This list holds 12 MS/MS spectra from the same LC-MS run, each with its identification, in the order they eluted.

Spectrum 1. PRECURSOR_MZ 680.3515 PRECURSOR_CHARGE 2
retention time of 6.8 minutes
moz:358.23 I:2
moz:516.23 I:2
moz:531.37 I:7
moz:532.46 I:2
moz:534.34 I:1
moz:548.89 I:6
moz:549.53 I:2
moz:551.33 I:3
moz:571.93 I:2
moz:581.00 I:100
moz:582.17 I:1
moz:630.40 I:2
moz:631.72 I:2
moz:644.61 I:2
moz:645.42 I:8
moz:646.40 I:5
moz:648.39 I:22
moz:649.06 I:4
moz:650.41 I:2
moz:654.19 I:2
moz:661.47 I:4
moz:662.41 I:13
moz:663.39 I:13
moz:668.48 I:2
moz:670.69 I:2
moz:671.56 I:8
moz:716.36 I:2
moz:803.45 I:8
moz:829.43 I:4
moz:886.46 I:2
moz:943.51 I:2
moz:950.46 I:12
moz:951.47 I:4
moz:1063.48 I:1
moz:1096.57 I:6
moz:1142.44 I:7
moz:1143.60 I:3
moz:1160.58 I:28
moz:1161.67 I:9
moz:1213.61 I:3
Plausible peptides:
- AKPIM(+15.99)SANPSEAK: 99%
Matched peaks: y5 531.37; y5 iso1 532.46; y11^2 581.00; y6 645.42; prec-H2O^2 671.56; y7 716.36; y8 803.45; b8 829.43; y9 950.46; y9 iso1 951.47; y11 1160.58; y11 iso1 1161.67; b12 1213.61

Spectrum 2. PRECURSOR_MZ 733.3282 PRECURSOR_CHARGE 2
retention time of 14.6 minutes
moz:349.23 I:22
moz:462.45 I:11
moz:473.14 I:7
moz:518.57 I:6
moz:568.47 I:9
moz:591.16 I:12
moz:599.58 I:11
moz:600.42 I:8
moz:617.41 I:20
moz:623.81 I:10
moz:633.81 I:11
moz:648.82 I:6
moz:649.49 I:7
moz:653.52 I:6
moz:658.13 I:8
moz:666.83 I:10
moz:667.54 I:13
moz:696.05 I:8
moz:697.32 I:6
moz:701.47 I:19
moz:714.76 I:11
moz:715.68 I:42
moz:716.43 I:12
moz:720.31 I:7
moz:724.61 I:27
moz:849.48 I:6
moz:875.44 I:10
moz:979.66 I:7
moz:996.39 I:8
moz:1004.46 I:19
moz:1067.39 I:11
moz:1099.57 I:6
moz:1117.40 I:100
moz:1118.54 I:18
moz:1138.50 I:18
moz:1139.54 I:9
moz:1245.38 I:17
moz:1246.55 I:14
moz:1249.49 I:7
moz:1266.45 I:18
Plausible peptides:
- AQQAAM(+15.99)EEELKSD: 99%
Matched peaks: y3 349.23; y4 462.45; y5 591.16; b6 617.41; y11^2 633.81; b12^2 666.83; y6 720.31; prec-H2O^2 724.61; y7 849.48; b8 875.44; y8 996.39; b9 1004.46; y9 1067.39; b10-H2O 1099.57; b10 1117.40; b10 iso1 1118.54; y10 1138.50; y10 iso1 1139.54; b11 1245.38; b11 iso1 1246.55; y11-NH3 1249.49; y11 1266.45

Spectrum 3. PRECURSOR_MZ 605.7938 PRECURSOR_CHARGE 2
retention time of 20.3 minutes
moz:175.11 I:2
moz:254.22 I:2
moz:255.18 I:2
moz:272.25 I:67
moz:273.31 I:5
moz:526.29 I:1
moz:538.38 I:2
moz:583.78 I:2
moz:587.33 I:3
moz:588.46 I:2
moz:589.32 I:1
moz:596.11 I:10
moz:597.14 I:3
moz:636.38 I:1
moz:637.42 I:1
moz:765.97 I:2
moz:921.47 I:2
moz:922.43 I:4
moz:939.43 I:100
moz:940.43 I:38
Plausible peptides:
- (+42.01)-STLTNHQDPR: 90%
Matched peaks: y1 175.11; y2-H2O 254.22; y2 272.25; b8-H2O 921.47; b8-NH3 922.43; b8 939.43; b8 iso1 940.43

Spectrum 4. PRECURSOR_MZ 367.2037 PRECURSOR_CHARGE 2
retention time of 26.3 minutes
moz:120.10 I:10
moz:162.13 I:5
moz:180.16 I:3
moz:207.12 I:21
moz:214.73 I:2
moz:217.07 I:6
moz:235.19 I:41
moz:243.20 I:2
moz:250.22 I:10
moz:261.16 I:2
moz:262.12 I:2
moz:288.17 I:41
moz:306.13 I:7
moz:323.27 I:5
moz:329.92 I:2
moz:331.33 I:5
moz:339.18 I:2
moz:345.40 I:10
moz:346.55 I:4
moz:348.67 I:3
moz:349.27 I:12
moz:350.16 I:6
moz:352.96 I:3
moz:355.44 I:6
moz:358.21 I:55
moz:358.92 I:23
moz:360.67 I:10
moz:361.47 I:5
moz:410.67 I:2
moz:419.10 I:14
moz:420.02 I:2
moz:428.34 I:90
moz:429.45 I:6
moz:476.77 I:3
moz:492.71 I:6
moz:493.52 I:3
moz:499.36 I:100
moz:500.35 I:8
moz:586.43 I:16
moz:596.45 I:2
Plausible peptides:
- FSAPGVR: 95%
Matched peaks: a2 207.12; y4^2 214.73; b2-H2O 217.07; b2 235.19; y5^2 250.22; b3-H2O 288.17; b3 306.13; y3 331.33; prec-H2O^2 358.21; y4 428.34; y4 iso1 429.45; y5 499.36; y5 iso1 500.35; y6 586.43

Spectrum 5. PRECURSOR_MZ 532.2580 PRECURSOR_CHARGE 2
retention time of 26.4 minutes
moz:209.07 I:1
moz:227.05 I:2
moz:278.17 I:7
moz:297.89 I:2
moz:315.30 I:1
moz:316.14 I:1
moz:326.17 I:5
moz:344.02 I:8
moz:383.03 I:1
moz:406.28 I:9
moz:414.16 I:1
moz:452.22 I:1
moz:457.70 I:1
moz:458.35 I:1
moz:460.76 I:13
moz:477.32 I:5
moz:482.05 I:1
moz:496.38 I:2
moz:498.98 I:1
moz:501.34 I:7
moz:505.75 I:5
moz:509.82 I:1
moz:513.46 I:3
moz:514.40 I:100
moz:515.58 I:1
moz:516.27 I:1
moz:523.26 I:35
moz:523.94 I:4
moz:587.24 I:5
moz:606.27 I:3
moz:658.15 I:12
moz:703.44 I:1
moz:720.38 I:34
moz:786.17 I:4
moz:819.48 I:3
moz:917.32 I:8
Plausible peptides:
- (+42.01)-TTVNEAQMK: 99%
Matched peaks: y2 278.17; b3-H2O 326.17; b3 344.02; y3 406.28; y8^2 460.76; y4 477.32; prec-H2O^2 523.26; b5 587.24; y5 606.27; b6 658.15; y6 720.38; b7 786.17; y7 819.48; b8 917.32

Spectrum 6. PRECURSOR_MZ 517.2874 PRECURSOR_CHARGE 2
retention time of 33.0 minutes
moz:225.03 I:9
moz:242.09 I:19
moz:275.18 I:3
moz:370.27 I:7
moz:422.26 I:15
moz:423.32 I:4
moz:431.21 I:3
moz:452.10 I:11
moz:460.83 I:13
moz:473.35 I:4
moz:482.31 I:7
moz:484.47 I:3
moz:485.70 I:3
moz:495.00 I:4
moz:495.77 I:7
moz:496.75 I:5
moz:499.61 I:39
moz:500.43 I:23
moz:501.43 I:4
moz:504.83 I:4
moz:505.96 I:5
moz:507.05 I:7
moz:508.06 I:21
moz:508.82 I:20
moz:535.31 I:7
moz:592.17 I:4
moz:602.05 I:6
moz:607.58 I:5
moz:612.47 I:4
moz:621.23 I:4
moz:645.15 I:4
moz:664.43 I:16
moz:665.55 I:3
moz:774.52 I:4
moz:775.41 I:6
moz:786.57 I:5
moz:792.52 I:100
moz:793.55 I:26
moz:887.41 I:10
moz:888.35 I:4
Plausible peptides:
- IQQEIFQK: 99%
Matched peaks: b2-NH3 225.03; b2 242.09; y2 275.18; b3 370.27; y3 422.26; y3 iso1 423.32; y7^2 460.83; b4-NH3 482.31; b4 499.61; y4 535.31; b5 612.47; y5 664.43; y5 iso1 665.55; y6-H2O 774.52; y6-NH3 775.41; y6 792.52; y6 iso1 793.55; b7 887.41; b7 iso1 888.35

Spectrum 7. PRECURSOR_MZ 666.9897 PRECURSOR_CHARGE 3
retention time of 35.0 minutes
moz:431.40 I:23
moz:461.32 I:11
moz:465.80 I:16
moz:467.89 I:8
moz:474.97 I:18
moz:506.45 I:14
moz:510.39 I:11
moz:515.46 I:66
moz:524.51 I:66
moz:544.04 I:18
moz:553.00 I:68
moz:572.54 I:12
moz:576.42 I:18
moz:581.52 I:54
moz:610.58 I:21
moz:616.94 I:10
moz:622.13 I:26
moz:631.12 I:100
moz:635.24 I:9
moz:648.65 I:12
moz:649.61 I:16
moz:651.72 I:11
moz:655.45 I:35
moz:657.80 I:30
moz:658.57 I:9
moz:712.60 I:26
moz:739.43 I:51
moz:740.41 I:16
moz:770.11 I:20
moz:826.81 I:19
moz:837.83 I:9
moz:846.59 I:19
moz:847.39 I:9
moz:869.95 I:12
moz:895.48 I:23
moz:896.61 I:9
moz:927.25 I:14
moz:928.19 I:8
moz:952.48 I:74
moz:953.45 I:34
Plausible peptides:
- GIHGEHTESVGGVYDISNK: 99%
Matched peaks: b8^2 431.40; y4 461.32; b9-H2O^2 465.80; b9^2 474.97; b10-H2O^2 515.46; b10^2 524.51; b11^2 553.00; y5 576.42; b12^2 581.52; b13^2 631.12; b14^2 712.60; y6 739.43; y6 iso1 740.41; b15^2 770.11; y16^2 846.59; b17^2 869.95; y8 895.48; y8 iso1 896.61; b18^2 927.25; y9 952.48; y9 iso1 953.45

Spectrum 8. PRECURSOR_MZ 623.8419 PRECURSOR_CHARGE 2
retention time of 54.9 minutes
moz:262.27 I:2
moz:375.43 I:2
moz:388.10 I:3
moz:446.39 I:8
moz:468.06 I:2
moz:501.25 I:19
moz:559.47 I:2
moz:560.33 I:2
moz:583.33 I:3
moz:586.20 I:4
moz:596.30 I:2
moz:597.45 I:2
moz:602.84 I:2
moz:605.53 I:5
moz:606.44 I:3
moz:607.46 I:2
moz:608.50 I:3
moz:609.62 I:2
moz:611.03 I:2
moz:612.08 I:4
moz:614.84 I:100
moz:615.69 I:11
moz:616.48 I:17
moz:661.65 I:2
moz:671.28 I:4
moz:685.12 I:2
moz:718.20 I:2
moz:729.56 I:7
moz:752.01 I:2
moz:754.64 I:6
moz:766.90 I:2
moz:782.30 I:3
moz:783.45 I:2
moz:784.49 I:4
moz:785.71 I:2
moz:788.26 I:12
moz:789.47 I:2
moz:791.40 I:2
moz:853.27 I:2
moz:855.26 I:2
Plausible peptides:
- QM(+15.99)ELIGLAIDK: 99%
Matched peaks: y2 262.27; y3 375.43; y4 446.39; b4-NH3 501.25; y5 559.47; prec-H2O^2 614.84; y6 616.48; y7 729.56; b7-NH3 784.49

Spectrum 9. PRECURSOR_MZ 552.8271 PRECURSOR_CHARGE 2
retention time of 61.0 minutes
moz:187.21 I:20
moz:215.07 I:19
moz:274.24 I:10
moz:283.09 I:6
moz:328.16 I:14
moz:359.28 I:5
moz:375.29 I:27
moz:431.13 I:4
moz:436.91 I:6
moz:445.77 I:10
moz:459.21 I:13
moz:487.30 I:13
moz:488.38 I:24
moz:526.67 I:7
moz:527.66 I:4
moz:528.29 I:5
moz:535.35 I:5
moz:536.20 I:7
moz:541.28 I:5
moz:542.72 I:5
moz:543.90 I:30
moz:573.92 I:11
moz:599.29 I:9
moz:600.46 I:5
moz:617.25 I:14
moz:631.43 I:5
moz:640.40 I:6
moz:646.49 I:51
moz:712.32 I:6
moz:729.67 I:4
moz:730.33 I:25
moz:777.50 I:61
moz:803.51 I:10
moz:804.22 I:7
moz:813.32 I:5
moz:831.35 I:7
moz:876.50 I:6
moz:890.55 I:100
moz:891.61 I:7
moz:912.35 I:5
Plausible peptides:
- TLLMSALTVR: 99%
Matched peaks: a2 187.21; b2 215.07; y2 274.24; b3 328.16; y3 375.29; a4 431.13; y8^2 445.77; b4 459.21; y4 488.38; b5-H2O 528.29; y5-H2O 541.28; prec-H2O^2 543.90; b6-H2O 599.29; b6 617.25; y6 646.49; b7-H2O 712.32; b7 730.33; y7 777.50; a8 803.51; b8-H2O 813.32; b8 831.35; y8 890.55; y8 iso1 891.61

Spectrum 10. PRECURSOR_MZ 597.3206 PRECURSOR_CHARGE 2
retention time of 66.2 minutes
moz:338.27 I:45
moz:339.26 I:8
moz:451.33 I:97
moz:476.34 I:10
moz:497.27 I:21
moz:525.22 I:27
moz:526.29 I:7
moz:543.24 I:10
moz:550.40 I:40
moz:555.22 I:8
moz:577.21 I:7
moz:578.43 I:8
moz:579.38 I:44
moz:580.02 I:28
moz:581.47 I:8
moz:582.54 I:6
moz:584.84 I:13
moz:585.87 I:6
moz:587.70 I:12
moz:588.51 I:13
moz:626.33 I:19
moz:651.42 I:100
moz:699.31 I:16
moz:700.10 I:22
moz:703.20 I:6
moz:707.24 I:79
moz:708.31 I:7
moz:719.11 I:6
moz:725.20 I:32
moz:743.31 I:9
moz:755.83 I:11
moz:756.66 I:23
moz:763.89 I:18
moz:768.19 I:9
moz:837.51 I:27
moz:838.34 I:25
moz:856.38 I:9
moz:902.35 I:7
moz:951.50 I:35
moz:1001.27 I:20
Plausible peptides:
- EINWTVLYR: 99%
Matched peaks: y2 338.27; y3 451.33; y7^2 476.34; b4-H2O 525.22; b4 543.24; y4 550.40; prec-H2O^2 588.51; b5-H2O 626.33; y5 651.42; b6 743.31; y6 837.51; b7 856.38; y7 951.50

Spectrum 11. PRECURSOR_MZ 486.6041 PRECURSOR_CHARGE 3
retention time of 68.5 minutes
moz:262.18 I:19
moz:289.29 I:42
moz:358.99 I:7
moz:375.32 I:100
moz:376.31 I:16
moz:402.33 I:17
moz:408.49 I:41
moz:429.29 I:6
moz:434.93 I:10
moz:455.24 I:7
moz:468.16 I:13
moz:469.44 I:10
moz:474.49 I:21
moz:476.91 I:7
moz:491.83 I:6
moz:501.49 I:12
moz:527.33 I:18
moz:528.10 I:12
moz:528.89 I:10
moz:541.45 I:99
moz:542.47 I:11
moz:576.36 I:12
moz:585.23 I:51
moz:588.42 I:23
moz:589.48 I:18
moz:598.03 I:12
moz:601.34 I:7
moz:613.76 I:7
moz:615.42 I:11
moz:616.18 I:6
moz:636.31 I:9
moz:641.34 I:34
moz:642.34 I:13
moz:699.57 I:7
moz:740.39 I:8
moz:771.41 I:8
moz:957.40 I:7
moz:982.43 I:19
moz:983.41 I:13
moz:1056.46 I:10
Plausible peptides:
- SVTELAGIGEVLGGR: 90%
Matched peaks: y3 289.29; y4 402.33; y9^2 429.29; y5 501.49; b12^2 585.23; b6 601.34; y13^2 636.31; b8 771.41; b10 957.40; b11 1056.46

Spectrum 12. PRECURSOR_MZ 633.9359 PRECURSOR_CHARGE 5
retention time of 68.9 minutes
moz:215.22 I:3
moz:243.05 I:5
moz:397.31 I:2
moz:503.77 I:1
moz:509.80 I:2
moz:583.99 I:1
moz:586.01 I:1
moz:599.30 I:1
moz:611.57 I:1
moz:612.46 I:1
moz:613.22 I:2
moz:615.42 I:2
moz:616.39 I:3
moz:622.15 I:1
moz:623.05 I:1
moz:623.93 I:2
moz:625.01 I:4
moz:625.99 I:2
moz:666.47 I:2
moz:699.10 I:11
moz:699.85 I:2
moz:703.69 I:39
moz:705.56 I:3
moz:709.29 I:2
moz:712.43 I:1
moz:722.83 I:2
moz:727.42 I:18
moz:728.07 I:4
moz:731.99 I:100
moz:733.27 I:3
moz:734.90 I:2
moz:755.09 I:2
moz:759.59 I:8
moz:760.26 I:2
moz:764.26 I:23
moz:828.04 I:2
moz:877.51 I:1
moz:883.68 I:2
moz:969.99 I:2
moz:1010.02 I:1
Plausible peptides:
- IELPREQWTELDEDKLYLTPHVEAIK: 90%
Matched peaks: a2 215.22; b2 243.05; y18^3 705.56; y13^2 764.26

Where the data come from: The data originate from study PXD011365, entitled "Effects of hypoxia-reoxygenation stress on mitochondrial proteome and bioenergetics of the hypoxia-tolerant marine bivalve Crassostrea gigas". Species sampled: Magallana gigas. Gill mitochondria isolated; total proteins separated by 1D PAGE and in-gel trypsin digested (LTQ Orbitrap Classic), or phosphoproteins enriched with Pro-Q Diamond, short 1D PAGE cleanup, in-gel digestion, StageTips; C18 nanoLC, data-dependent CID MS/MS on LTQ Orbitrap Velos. Sample details: material: gill mitochondria. Proteins were cut into peptides with trypsin. The data were collected using CID fragmentation. Fragment tolerance: 0.5 m/z.